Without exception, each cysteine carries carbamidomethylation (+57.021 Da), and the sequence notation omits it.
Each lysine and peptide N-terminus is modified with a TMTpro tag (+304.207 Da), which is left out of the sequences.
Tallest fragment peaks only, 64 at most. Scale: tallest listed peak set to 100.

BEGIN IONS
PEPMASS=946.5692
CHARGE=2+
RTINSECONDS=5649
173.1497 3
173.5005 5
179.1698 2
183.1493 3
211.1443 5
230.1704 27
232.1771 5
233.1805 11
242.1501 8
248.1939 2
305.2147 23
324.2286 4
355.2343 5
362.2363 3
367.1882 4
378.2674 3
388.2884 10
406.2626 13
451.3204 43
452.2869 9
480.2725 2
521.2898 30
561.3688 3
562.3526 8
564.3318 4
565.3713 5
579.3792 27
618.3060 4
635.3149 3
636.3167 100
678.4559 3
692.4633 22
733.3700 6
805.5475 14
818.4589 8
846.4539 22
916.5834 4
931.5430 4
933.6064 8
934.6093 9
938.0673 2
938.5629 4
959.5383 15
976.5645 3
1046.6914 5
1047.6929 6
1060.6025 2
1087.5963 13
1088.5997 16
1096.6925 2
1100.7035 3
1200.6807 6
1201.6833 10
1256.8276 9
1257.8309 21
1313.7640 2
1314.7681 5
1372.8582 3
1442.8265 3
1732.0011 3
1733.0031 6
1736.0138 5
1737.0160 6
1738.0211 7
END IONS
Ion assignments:
y1 +K: 451.3204
y2 +Q: 579.3792
y3 +L: 692.4633
y4 +L: 805.5475
y5 +Q: 933.6064
y6 +L: 1046.6914
y8 +PL: 1256.8276
b1 +T: 406.2626
b2 +D: 521.2898
b3 +D: 636.3167
b4 +P: 733.3700
b5 +L: 846.4539
b6 +L: 959.5383
b7 +Q: 1087.5963
b8 +L: 1200.6807
b9 +L: 1313.7640
y2-H2O: 561.3688
y2-NH3: 562.3526
y5-NH3: 916.5834
b3-H2O: 618.3060
a1: 378.2674
a5: 818.4589
a6: 931.5430
prec-NH3++: 938.0673
int. PL-CO: 183.1493
int. PL: 211.1443
int. LQ: 242.1501
int. PLL: 324.2286
int. LLQ: 355.2343
int. PLLQ: 452.2869
int. PLLQL: 565.3713
int. PLLQLL: 678.4559
intact tag: 305.2147
y5 isotope: 934.6093
prec-NH3++ isotope: 938.5629
y6 isotope: 1047.6929
b7 isotope: 1088.5997
First choice: TDDPLLQLLQK
How sure: very strong, 99%
Alternatives: none
Modified residues: only the fixed ones | Formula: C73[13C]14H148N16[15N]4O25 | Calculated mass: 1891.1276 Da | Share of listed intensity explained: 75% | Bonds covered: 10 of 10 | Protein: m7GpppX diphosphatase (Dcps, Q8K4F7) | Position in protein: 322-332 | Organism: Rattus norvegicus

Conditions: organism=Rattus norvegicus. Experimental condition: material: whole brain. Protein cleavage by trypsin. The mass spectrometer used was Orbitrap Fusion, with HCD as the fragmentation method.